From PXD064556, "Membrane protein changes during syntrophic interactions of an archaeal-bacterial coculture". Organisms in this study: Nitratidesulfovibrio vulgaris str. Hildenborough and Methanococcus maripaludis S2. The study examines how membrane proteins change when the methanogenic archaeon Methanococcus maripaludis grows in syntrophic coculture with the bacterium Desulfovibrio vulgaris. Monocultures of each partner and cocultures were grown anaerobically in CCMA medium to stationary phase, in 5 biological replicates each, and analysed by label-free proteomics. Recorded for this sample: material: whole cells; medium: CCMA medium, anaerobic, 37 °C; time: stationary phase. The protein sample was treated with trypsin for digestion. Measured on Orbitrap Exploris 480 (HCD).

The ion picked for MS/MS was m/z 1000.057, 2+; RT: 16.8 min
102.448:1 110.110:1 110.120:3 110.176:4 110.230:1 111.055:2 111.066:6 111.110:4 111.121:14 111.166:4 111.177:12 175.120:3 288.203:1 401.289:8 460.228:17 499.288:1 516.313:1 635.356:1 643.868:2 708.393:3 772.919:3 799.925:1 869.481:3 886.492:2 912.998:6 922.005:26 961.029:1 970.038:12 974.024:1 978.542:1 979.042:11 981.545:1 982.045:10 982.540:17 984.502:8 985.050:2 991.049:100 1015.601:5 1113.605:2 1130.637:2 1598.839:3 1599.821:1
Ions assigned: 175.120: y1 +R; 288.203: y2 +L; 401.289: y3 +L; 516.313: y4 +D; 1015.601: y8; 1130.637: y9 +D; 643.868: y10²⁺ +R; 708.393: y11²⁺ +E; 772.919: y12²⁺ +E; 869.481: b7; 984.502: b8 +D; 1598.839: b13; 799.925: b13²⁺; 912.998: b15²⁺ +LL; 499.288: y4-NH3; 1113.605: y9-NH3; 635.356: y10-NH3²⁺; 991.049: precursor-H2O²⁺
Ranking:
1) VLLEEERDSKRQDLLR	0.99
Modified residues: none | Molecular formula: C84H147N27O29 | Monoisotopic mass: 1998.0858 Da | Matched intensity: 50% | Backbone bonds with an ion: 9 of 15 | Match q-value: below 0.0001 | Protein: Small ribosomal subunit protein bS1 (rpsA, Q726F8) | Protein positions: 188-203 | Protein's organism: Nitratidesulfovibrio vulgaris | Observed mass: 1998.099 Da | Order not shown by the fragments: V1-E4, S9-Q12